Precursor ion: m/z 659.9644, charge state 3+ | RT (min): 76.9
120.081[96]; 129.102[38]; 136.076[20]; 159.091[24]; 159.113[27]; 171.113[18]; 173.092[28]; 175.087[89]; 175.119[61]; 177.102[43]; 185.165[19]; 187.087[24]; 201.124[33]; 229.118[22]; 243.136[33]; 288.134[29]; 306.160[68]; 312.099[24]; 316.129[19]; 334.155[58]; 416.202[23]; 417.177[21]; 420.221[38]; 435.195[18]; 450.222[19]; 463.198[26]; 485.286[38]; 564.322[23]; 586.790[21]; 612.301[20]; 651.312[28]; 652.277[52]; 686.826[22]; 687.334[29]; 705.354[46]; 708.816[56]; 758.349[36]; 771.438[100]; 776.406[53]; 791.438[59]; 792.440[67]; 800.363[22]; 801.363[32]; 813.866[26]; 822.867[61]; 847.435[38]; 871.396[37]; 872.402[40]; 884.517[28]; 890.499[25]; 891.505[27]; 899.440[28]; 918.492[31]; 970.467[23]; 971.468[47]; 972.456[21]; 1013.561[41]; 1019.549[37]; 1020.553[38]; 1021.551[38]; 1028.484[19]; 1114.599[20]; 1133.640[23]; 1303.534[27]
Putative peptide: FWEVIC[+57.0215]DEH[+57.0215]GIDSTGR (leaning, 75%)
Matched peaks: Imm-F 120.081 | Imm-W 159.091 | y1 175.119 | a2 306.160 | b2 334.155 | y4 420.221 | y8^2+ 450.222 | b3 463.198 | y11^2+ 652.277 | y7-H2O 687.334 | y7 705.354 | y12^2+ 708.816 | y13^2+ 758.349 | y14-H2O^2+ 813.866 | y14^2+ 822.867 | y8 899.440 | y9 1028.484 | y11 1303.534

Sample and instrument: Species: Arabidopsis thaliana. Recorded for this sample: genotype: PRR9:PRR9-GFP transgenic; material: seedlings; treatment: blue light 40 µmol m-2 s-1; time: 5 h blue light from ZT0 (ZT5); medium: MS medium with 3% sucrose; extract: GFP-Trap immunoprecipitation of PRR9-GFP, on-bead trypsin digest. Proteolysis: trypsin. Tandem mass spectra were obtained on Orbitrap Fusion Lumos by means of HCD fragmentation.